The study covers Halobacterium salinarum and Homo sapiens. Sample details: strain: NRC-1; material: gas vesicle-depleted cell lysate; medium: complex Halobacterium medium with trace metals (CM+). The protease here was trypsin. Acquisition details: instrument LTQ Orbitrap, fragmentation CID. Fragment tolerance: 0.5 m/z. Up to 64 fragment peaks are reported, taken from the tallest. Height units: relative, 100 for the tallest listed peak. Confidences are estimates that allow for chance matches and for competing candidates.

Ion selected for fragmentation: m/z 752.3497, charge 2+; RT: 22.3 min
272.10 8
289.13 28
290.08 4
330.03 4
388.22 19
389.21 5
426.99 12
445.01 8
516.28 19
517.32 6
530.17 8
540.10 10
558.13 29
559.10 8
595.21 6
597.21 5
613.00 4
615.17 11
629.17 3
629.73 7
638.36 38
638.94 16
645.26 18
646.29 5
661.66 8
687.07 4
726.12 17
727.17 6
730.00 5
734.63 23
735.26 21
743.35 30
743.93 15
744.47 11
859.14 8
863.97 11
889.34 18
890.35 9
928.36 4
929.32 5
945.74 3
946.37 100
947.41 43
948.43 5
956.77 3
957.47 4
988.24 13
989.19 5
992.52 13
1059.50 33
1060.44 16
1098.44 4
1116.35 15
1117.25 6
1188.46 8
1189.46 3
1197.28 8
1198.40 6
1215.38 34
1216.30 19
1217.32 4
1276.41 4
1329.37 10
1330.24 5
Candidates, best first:
#1 DLSELGEDEQVNR, 99%
Chemical formula: C60H98N18O27 | Calculated mass: 1502.6849 Da | Precursor error: -0.0 ppm | Explained intensity: 71% | Bonds covered: 9 of 12 | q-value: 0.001 | Protein match: Arginine deiminase (arcA, B0R9X5) | Neutral mass: 1502.685 Da | Specificity: one end was not made by the enzyme | Order not shown by the fragments: D1-L2, E7-D8, N12-R13
Fragment annotation: 946.37 y8 | 947.41 y8 M+1 | 638.36 y11(2+) | 1215.38 b11 | 1059.50 y9 | 743.35 precursor-H2O(2+) | 558.13 b5 | 289.13 y2 | 388.22 y3 | 516.28 y4 | 1216.30 b11 M+1 | 889.34 y7 | 645.26 y5 | 1060.44 y9 M+1 | 1116.35 b10 | 988.24 b9 | 426.99 b4-H2O | 615.17 b6 | 540.10 b5-H2O | 890.35 y7 M+1 | 530.17 y9(2+) or a5 | 272.10 y2-NH3 | 559.10 b5 M+1 | 1188.46 y10 | 1117.25 b10 M+1 | 517.32 y4 M+1 | 929.32 y8-NH3 | 646.29 y5 M+1 | 989.19 b9 M+1 | 597.21 b6-H2O | 389.21 y3 M+1 | 928.36 y8-H2O | 1098.44 b10-H2O | 1189.46 y10 M+1